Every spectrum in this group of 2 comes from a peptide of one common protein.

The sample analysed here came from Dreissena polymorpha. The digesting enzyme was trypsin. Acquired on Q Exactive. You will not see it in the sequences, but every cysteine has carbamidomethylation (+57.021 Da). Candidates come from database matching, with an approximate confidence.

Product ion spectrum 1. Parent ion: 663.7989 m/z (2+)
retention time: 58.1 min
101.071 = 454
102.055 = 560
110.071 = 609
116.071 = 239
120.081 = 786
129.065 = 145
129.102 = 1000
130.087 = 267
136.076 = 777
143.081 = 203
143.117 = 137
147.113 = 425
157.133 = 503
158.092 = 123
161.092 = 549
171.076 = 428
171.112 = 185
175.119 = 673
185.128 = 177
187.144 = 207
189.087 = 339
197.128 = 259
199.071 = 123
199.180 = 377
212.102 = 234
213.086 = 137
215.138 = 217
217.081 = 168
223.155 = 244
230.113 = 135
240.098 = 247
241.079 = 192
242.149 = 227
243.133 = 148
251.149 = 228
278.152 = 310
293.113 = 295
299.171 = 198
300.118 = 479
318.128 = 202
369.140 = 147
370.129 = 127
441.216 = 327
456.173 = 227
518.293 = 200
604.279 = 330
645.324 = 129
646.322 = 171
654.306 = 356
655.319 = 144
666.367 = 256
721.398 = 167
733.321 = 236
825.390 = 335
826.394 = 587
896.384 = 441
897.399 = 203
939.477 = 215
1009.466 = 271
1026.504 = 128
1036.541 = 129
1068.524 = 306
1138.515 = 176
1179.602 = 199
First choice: TSELYEYYMK [very strong]
Peak identities:
immonium E	102.055
y1-H2O	129.102
y1-NH3	130.087
immonium Y	136.076
y1	147.113
a2	161.092
b2-H2O	171.076
b2	189.087
y2	278.152
b3-H2O	300.118
b3	318.128
y3	441.216
internal YEY	456.173
y4	604.279
y5	733.321
y6	896.384
y7	1009.466
y8	1138.515

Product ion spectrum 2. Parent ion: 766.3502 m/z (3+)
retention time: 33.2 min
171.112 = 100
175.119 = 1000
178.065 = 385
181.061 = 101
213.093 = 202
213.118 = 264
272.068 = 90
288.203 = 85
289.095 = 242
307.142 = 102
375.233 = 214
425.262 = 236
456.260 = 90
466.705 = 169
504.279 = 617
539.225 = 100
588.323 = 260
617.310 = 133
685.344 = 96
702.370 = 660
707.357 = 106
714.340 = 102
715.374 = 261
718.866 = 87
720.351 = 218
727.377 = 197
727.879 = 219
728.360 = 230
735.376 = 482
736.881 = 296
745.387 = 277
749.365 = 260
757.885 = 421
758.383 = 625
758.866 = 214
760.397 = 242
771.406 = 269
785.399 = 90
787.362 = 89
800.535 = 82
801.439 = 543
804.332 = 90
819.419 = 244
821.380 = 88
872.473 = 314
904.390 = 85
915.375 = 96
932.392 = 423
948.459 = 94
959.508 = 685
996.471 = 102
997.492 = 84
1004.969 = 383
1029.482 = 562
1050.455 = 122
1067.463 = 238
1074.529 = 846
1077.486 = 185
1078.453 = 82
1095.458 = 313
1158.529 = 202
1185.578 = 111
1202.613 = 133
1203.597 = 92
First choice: CQTEREQYQDSAVNYHLR [very strong]
Peak identities:
internal AV	171.112
y1	175.119
b2-NH3	272.068
y2	288.203
b2	289.095
y3	425.262
b7²⁺	466.705
b8-H2O²⁺	539.225
y4	588.323
y5-NH3	685.344
y5	702.370
y6	801.439
b6	804.332
y7	872.473
a7	904.390
b7-NH3	915.375
b7	932.392
y8	959.508
y16-NH3²⁺	996.471
y16²⁺	1004.969
a8	1067.463
y9	1074.529
b8	1095.458
y10-NH3	1185.578
y10	1202.613

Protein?
NADH dehydrogenase [ubiquinone] 1 beta subcomplex subunit 10 (DPMN_024035, A0A9D4RBX6).

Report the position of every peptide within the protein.
CQTEREQYQDSAVNYHLR (109-126), TSELYEYYMK (133-142).

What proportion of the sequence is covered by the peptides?
Coverage by residue: 28 of 165 (17%).